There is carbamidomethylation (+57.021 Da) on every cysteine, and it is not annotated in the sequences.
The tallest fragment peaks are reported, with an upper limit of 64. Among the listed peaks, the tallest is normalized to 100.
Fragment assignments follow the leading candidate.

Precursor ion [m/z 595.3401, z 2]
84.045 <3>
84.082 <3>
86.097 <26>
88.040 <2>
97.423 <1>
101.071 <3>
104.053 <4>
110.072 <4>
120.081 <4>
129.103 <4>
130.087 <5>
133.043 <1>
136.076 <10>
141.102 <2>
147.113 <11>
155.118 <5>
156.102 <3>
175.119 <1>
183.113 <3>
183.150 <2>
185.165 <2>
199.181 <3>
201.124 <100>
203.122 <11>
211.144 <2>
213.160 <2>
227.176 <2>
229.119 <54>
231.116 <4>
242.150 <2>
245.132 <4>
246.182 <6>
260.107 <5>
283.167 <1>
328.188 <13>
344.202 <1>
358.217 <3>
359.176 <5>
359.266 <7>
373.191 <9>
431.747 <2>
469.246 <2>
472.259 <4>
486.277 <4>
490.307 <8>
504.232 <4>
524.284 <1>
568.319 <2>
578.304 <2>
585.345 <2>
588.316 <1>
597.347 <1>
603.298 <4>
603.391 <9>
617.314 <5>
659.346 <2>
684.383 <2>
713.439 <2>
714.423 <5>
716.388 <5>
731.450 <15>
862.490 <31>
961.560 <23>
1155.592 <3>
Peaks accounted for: a2 201.124, b2 229.119, y7 862.490, immonium L/I 86.097, y8 961.560, y6 731.450, b3 328.188, y1 147.113, internal-VM-CO 203.122, y5 603.391, internal-MQL 373.191, y4 490.307, y3 359.266, y2 246.182, internal-MQ 260.107, y6-NH3 714.423, y1-NH3 130.087, internal-VMQ 359.176, internal-MQLM 504.232, immonium M 104.053, internal-LM 245.132, internal-VM 231.116, internal-IVMQ 472.259, internal-QLML 486.277, y1-H2O 129.103, immonium Q 101.071, immonium K-NH3 84.082, internal-LML 358.217, immonium Q-NH3 84.045, internal-IV-CO 185.165, a1 88.040, internal-QL 242.150, internal-IV 213.160, y7++ 431.747, internal-IVM 344.202
Match: DIVMQLMLVK (very strong)
Modifications: none
Theoretical neutral mass: 1188.6610 Da
Precursor mass error: +3.9 ppm
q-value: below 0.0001
Protein: Penicillin-binding protein activator LpoB (lpoB, Q7N395)
Residues: 167-176
Organism: Photorhabdus laumondii
Neutral mass: 1188.666 Da
Residues the ladder does not order: D1-I2

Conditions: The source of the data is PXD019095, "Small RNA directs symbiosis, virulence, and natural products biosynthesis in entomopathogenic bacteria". Species: Photorhabdus laumondii. The proteins underwent trypsin digestion. Spectra from Q Exactive.